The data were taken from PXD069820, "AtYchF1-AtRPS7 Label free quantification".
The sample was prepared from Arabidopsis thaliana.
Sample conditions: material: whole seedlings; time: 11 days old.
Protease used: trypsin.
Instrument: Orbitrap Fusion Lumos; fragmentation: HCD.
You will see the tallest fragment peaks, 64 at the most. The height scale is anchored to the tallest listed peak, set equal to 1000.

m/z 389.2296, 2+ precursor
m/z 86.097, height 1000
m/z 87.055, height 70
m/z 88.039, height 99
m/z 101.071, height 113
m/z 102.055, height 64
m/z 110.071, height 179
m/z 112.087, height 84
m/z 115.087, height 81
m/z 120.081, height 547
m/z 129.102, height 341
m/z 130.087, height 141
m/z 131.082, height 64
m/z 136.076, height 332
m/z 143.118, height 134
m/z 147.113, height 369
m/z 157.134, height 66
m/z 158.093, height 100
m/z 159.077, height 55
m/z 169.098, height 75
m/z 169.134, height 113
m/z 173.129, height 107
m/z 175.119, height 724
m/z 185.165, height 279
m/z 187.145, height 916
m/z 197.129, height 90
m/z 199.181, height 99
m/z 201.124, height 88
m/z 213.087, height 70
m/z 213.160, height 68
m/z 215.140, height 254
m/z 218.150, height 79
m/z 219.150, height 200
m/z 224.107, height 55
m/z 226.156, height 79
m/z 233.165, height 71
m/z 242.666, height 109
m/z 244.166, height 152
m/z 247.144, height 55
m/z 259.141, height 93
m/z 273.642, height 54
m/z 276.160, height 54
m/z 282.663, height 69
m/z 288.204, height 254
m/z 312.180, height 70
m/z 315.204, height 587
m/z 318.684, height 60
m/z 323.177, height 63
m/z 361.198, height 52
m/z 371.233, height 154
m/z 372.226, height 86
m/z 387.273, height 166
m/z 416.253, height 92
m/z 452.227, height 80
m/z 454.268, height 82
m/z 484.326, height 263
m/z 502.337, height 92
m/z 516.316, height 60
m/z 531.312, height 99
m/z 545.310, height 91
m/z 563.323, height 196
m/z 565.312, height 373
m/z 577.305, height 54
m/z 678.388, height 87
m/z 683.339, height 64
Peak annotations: 147.113: y1 +K, 218.150: y2 +A, 315.204: y3 +P, 416.253: y4 +T, 563.323: y5 +F, 215.140: b2 +TL, 129.102: y1-H2O, 130.087: y1-NH3, 201.124: y2-NH3, 545.310: y5-H2O, 197.129: b2-H2O, 187.145: a2, 169.098: int. PA, 86.097: L/I immonium, 120.081: F immonium
First choice: TLFTPAK
Match confidence: almost certain, 99%
Competing matches: none
PTMs: none
Calculated monoisotopic mass: 776.4432 Da
Error: +1.8 ppm
Share of listed intensity explained: 45%
Bond coverage: 5 of 6